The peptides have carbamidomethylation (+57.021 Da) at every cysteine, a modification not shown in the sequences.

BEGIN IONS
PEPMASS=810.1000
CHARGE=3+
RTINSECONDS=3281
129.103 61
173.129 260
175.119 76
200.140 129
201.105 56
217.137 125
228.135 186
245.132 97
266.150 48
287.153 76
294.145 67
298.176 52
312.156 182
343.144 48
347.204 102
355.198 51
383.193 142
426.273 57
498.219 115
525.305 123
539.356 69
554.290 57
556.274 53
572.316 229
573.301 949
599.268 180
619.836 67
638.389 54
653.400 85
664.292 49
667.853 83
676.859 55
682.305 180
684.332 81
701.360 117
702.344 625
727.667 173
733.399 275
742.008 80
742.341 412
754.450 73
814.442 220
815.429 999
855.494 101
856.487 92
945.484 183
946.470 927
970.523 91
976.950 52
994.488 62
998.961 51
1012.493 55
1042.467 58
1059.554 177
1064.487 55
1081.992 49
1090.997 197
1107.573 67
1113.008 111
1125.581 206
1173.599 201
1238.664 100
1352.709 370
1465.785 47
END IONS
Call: QSLADTTKPSLINIMIEPQ(+0.98)ATR 90%
Chemical formula: C104H178N28O36S
Calculated monoisotopic mass: 2427.2679 Da
Bonds covered: 8 of 21
Source protein: 2-hydroxyacyl-CoA lyase 1 (HACL1, Q9UJ83)
Neutral mass: 2427.278 Da
Order not fixed by the main ion series: Q1-I12, P18-Q19, A20-T21
Labelled peaks:
m/z 815.429: y(7)
m/z 573.301: y(5)
m/z 946.470: y(8)
m/z 702.344: y(6)
m/z 1352.709: b(13)-NH3
m/z 733.399: b(14)-NH3++
m/z 1125.581: b(11)-NH3
m/z 1173.599: y(10)
m/z 228.135: internal IN
m/z 312.156: b(3)-NH3
m/z 599.268: b(6)-NH3
m/z 1059.554: y(9)
m/z 383.193: b(4)-NH3
m/z 200.140: internal IN-CO
m/z 217.137: internal IM-CO
m/z 525.305: internal PSLIN
m/z 498.219: b(5)-NH3
m/z 347.204: y(3)
m/z 1238.664: b(12)-NH3
m/z 245.132: internal IM
m/z 684.332: y(6)-H2O
m/z 287.153: y(5)++
m/z 175.119: y(1)
m/z 619.836: b(12)-NH3++
m/z 426.273: internal KPSL
m/z 1012.493: b(10)-NH3
m/z 676.859: b(13)-NH3++
m/z 638.389: internal PSLINI
m/z 556.274: y(5)-NH3
m/z 298.176: internal PSL
m/z 1465.785: b(14)-NH3

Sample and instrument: The sample was taken from Homo sapiens. enzyme=trypsin. Fragmentation by HCD.